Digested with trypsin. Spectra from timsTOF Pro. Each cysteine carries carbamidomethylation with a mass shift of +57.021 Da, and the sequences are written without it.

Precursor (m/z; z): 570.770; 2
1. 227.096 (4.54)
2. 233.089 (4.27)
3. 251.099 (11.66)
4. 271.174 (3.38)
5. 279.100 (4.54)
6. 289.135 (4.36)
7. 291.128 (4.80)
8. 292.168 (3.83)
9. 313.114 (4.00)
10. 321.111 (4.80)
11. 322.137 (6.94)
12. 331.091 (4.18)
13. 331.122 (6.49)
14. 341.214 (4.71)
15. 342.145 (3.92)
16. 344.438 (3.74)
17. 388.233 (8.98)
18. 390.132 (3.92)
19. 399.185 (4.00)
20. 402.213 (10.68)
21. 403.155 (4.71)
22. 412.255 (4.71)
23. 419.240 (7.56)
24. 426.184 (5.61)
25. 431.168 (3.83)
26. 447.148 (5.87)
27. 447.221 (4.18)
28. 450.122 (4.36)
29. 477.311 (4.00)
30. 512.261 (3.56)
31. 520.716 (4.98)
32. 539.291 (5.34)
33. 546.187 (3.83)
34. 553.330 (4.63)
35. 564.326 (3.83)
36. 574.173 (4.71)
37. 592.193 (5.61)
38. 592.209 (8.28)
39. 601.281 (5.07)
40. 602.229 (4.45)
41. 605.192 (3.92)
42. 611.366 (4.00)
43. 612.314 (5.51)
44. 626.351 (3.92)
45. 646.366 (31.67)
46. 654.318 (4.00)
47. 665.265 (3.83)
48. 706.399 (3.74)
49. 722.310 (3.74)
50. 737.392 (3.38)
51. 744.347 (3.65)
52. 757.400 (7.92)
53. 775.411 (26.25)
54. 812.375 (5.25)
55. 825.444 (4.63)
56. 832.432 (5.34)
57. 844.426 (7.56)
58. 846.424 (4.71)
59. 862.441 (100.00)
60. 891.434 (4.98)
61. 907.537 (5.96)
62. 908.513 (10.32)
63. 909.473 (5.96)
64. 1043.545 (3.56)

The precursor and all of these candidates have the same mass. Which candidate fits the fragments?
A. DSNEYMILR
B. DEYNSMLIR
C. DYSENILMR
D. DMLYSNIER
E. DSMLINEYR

Candidate C. The number of matched b and y ions is 0 for A, 0 for B, 6 for C, 0 for D and 0 for E.

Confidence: 98%
Peaks accounted for:
- 251.099: a2
- 279.100: b2
- 289.135: y2-NH3
- 313.114: int. SEN-H2O
- 331.122: int. SEN
- 402.213: y3-NH3
- 419.240: y3
- 592.193: b5-NH3
- 646.366: y5
- 722.310: b6
- 757.400: y6-H2O
- 775.411: y6
- 844.426: y7-H2O
- 862.441: y7